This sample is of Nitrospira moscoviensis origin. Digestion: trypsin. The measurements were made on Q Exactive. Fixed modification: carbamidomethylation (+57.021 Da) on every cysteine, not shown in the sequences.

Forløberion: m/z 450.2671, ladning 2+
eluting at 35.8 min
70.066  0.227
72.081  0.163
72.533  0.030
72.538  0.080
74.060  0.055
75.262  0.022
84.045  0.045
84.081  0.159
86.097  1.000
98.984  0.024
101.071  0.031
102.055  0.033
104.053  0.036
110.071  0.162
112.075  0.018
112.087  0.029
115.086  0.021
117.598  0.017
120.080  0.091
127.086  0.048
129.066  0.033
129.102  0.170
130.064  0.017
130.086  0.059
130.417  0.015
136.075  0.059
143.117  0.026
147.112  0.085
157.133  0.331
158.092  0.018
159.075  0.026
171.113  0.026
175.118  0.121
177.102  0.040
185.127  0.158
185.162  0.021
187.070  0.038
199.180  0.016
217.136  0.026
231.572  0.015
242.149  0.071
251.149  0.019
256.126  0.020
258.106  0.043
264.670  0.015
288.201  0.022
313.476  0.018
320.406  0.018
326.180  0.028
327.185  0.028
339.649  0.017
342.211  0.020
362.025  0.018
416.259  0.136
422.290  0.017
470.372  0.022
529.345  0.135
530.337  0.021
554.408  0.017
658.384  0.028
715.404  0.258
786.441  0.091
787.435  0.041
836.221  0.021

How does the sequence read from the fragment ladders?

Taking the precursor at m/z 450.2671 with its charge of 2+, we get a neutral mass of 898.520 Da.

y ladder as read from the C-terminus, with water plus a proton (19.018) as the base:
y1 175.118: +156.100 = R
y2 288.201: +113.083 = L/I
y? 416.259: +128.058 = tentatively Q, or A + G, order unknown
y? 529.345: +113.086 = L/I
y? 658.384: +129.039 = E
y? 715.404: +57.020 = G
y? 786.441: +71.037 = A
Beyond the last y ion, up to the whole peptide (MH+): 113.09 = L/I

b-ion series, N-terminus onward, starting at 1.007 (a proton):
b2 185.127: +184.120 = tentatively A + L/I, order unknown
b3 242.149: +57.022 = G

Together the steps give LAGEL(128.058 Da)LR, with each open stretch written as its mass. Leu and Ile weigh the same, so both are written L.

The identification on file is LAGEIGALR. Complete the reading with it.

128.058: GA, 128.059 by calculation
Peptide mass: 898.524 Da (calculated).

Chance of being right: 99%
Ion assignments:
  175.118 y1
  288.201 y2
  416.259 y4
  529.345 y5
  658.384 y6
  715.404 y7
  786.441 y8
  185.127 b2
  242.149 b3
  158.092 y1-NH3
  342.211 y3-NH3
  157.133 a2
  101.071 int AG-CO
  129.066 int AG
  143.117 int IG-CO
  159.075 int GE-CO
  171.113 int IG
  187.070 int GE
  258.106 int AGE
  84.045 immonium E-H2O
  86.097 immonium L/I
  102.055 immonium E
  112.087 immonium R-NH3